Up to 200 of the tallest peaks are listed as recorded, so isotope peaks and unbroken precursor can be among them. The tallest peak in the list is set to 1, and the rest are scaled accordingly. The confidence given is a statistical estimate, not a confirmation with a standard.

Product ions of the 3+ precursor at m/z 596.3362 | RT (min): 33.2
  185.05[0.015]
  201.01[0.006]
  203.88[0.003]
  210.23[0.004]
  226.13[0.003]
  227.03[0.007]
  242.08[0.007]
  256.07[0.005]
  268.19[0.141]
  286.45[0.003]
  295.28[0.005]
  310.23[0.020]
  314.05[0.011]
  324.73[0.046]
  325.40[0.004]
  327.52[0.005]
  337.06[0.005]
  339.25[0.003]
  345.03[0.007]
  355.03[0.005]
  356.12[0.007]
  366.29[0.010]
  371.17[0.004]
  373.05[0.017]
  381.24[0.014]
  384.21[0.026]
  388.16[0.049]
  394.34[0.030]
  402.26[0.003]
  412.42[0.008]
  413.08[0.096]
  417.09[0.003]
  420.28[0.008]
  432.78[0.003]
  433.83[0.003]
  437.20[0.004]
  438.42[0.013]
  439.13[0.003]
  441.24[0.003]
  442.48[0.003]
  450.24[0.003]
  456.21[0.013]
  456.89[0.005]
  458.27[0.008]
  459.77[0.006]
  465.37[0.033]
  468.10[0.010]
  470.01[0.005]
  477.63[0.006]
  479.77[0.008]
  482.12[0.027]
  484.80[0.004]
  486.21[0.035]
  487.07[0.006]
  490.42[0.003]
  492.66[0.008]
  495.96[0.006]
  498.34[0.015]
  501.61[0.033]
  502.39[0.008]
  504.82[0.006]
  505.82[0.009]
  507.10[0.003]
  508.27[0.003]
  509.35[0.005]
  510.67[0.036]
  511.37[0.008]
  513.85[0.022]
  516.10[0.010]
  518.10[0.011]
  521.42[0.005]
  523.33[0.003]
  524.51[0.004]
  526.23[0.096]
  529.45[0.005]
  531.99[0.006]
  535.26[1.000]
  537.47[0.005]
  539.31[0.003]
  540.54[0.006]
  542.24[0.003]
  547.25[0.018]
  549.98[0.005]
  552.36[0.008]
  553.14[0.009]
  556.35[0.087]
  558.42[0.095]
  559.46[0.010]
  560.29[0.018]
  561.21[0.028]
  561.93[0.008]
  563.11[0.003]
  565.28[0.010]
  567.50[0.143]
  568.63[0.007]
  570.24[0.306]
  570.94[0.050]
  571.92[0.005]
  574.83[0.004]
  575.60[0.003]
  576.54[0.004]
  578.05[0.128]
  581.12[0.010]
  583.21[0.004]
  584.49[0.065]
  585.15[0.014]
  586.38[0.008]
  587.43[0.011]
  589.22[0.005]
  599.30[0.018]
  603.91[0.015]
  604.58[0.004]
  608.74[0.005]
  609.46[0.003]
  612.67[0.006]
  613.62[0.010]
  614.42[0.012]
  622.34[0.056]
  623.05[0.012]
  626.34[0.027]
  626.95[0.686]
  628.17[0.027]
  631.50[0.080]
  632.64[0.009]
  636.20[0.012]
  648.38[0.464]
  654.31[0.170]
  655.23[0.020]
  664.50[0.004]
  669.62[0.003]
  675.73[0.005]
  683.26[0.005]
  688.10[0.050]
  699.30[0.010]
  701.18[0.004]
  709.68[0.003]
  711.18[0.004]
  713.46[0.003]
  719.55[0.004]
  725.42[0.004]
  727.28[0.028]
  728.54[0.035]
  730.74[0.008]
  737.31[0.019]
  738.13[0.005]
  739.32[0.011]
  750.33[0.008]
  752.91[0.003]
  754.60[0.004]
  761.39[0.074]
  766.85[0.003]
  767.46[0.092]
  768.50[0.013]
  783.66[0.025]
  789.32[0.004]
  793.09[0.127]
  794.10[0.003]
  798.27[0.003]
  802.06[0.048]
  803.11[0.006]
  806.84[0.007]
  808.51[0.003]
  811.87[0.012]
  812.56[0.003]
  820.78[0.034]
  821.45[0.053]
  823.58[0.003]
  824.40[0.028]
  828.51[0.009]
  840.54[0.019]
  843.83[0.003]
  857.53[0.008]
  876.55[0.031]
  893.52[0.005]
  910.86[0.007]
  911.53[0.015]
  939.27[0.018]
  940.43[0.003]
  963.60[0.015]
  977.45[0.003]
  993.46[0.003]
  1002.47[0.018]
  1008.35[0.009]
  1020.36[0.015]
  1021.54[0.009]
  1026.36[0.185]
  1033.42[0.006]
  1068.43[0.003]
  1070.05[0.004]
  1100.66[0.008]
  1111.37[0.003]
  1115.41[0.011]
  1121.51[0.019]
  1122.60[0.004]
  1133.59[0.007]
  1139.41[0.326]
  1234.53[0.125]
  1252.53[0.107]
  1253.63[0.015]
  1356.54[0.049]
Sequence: LAEVLQLGSDILPQYK
ID confidence: confident, 99%
Chemical formula: C82H135N19O25
Calculated monoisotopic mass: 1785.9877 Da
Intensity explained: 72%
Cleavages seen: 11 of 15
Marked peaks:
  535.26 y4
  268.19 y4^2+
  648.38 y5
  324.73 y5^2+
  761.39 y6
  876.55 y7
  482.12 y8^2+
  510.67 y9^2+
  567.50 y10^2+
  631.50 y11^2+
  688.10 y12^2+
  802.06 y14^2+
  413.08 b4
  526.23 b5
  654.31 b6
  767.46 b7
  824.40 b8
  1026.36 b10
  513.85 b10^2+
  1139.41 b11
  570.24 b11^2+
  1252.53 b12
  626.95 b12^2+
  820.78 b15^2+
  558.42 y10-H2O^2+
  622.34 y11-H2O^2+
  793.09 y14-H2O^2+
  561.21 b11-H2O^2+
  1234.53 b12-H2O
  626.34 a6
  655.23 b6 M+1
  768.50 b7 M+1
  1253.63 b12 M+1

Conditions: This sample is of Homo sapiens origin. Recorded for this sample: strain: HEK293T; material: cells; genotype: Eag1 (KCNH1) overexpression; treatment: MG132; dose: 10 µM; time: 6 h; extract: anti-Eag1 immunoprecipitate, SDS-PAGE gel band, in-gel trypsin digest; method: nanoLC-MS/MS, C18, positive mode, data-dependent CID, Orbitrap. Proteolysis was carried out with trypsin. MS2 resolution: low (0.5 m/z tolerance).